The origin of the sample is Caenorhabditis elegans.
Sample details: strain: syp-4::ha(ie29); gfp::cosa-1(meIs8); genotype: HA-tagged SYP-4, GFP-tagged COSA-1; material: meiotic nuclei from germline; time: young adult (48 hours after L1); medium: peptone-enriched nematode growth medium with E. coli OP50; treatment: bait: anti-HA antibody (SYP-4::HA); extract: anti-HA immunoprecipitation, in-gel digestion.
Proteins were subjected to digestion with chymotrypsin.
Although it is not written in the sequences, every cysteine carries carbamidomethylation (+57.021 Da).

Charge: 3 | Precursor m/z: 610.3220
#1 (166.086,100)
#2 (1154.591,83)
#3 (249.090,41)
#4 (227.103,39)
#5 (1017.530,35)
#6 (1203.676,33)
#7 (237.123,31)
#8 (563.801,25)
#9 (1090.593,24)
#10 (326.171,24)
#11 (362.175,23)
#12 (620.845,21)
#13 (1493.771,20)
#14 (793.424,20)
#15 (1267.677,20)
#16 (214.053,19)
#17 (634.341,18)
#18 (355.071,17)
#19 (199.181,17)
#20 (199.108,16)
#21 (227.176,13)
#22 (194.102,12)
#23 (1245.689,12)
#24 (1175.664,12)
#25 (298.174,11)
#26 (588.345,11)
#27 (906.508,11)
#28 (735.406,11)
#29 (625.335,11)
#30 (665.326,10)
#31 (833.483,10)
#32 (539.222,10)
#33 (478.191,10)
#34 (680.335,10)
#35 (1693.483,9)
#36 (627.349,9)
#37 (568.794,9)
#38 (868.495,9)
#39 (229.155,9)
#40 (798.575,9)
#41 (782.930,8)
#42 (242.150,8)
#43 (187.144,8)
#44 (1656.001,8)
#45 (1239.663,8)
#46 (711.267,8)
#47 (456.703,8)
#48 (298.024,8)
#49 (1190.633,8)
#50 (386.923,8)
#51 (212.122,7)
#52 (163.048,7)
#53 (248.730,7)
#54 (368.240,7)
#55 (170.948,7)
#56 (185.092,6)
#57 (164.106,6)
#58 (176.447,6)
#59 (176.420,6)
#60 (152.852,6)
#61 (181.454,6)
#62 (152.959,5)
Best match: TM[+15.9949]ILKGELDHLPEVAF
Confidence: secure
Modifications: oxidation on M2 | Precursor mass error: +0.1 ppm | Explained intensity: 49% | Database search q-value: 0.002 | From protein: ATP synthase subunit beta, mitochondrial (atp-2, P46561) | Residues: 501-516 | Species: Caenorhabditis elegans | Neutral mass: 1827.944 Da | Order taken from the database: T1-M2, L4-D9, P12-E13
Fragment annotation: 166.09 is y1 | 237.12 is y2 | 249.09 is b2 | 362.18 is b3 | 1017.53 is b9 | 1154.59 is b10 | 1267.68 is b11 | 634.34 is b11 2+ | 1493.77 is b13 | 185.09 is b2-CH4SO | 298.17 is b3-CH4SO | 1090.59 is b10-CH4SO | 568.79 is b10-H2O 2+ | 1203.68 is b11-CH4SO | 625.34 is b11-H2O 2+ | 326.17 is internal PEV